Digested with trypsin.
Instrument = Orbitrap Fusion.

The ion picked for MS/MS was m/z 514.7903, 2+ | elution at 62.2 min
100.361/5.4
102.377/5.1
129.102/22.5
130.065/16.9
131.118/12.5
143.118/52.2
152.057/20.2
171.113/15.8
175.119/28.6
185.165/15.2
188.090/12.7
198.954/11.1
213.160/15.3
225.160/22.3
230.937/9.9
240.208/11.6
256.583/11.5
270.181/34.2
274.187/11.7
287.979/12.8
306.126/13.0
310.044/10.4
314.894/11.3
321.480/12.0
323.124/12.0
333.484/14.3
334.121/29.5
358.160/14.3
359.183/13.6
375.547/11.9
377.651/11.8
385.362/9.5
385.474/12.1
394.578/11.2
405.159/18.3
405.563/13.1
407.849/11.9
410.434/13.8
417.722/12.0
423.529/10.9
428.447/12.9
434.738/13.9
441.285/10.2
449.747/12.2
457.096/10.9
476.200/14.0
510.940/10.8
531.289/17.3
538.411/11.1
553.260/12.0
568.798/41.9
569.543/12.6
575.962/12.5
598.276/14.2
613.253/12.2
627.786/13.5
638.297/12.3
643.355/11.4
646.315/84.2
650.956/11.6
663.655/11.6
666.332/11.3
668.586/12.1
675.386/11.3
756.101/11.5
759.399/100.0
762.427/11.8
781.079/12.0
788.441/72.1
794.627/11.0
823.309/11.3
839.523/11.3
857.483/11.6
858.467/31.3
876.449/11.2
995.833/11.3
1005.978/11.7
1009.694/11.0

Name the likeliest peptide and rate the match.
  GLVLDEQVR | 99%

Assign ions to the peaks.
y1 = 175.119, y2 = 274.187, y4 = 531.289, y5 = 646.315, y6 = 759.399, y7 = 858.467, b2 = 171.113, b3 = 270.181, a2 = 143.118, int LDE = 358.160

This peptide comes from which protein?
polyribonucleotide nucleotidyltransferase (PNP, Q1G2Y1), residues 408 to 416.